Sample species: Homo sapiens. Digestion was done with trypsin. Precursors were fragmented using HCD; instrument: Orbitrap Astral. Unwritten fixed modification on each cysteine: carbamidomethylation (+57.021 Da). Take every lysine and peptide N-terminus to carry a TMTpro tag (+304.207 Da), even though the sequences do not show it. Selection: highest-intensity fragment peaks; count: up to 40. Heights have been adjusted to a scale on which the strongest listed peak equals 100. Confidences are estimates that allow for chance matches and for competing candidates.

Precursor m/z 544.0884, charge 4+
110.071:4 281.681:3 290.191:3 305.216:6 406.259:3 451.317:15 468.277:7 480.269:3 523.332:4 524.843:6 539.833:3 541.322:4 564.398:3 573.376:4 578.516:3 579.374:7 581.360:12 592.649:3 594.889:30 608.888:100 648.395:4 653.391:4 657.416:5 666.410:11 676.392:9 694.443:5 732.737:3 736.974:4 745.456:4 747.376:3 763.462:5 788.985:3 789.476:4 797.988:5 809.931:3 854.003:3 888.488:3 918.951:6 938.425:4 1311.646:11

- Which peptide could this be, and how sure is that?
  YLIVVRPAPPPSQK
Certainty: 99%
Lower-ranked matches: none

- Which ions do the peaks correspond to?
  608.888 b8^2, 451.317 y1, 581.360 b2, 666.410 y3, 468.277 b1, 579.374 y2, 305.216 cleaved tag, 524.843 b6^2, 657.416 b9^2, 797.988 b12^2, 694.443 b3, 763.462 y4, 648.395 y3-H2O, 789.476 b12-NH3^2, 573.376 b7^2, 745.456 y4-H2O, 539.833 precursor-NH3^4, 281.681 y2-NH3^2, 788.985 b12-H2O^2, 290.191 y2^2

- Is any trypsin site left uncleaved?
  No missed sites.